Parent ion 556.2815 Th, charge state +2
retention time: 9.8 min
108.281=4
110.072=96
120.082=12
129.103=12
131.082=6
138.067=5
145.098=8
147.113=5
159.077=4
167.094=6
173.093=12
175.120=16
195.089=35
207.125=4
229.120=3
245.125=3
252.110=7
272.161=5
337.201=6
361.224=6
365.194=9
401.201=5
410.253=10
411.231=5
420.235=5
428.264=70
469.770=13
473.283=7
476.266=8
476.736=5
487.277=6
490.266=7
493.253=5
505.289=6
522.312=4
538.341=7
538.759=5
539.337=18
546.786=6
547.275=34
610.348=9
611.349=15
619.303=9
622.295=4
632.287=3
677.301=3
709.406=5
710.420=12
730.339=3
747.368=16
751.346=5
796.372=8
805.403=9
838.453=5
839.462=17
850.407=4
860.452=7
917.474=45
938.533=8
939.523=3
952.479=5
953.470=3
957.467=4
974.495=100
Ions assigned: 974.495 is y9; 110.072 is H immonium; 917.474 is y8; 195.089 is b2; 547.275 is precursor-18^2; 747.368 is y6; 175.120 is y1; 365.194 is b4; 619.303 is y5; 252.110 is b3; 860.452 is y7; 490.266 is y4; 361.224 is y3; 167.094 is a2; 337.201 is a4; 751.346 is b7; 493.253 is b5; 622.295 is b6; 850.407 is b8; 957.467 is y9-17; 245.125 is y2-17; 229.120 is internal-EV; 730.339 is y6-17
Sequence: HGGLQEEVSR
Confidence: near certain, 99%
Theoretical neutral mass: 1110.5418 Da; Precursor error: +6.0 ppm; Cleavages seen: 9 of 9; Source protein: Phosphoenolpyruvate synthase (DVU_3237, Q725J3); Protein positions: 55-64; Species: Nitratidesulfovibrio vulgaris; Measured neutral mass: 1110.548 Da; Stretches of unproven order: none
Probable second peptide in the scan: TAVEVHAQVR (2+, m/z 555.31): 173.093 is b2; 272.161 is b3; 473.283 is y4; 610.348 is y5; 838.453 is y7

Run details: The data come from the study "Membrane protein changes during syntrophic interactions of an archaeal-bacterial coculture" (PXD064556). Species in the dataset: Nitratidesulfovibrio vulgaris str. Hildenborough and Methanococcus maripaludis S2. The sample: material: whole cells; medium: CCMA medium, anaerobic, 37 °C; time: stationary phase. For digestion, trypsin was used. Which instrument and fragmentation? Orbitrap Exploris 480 and HCD.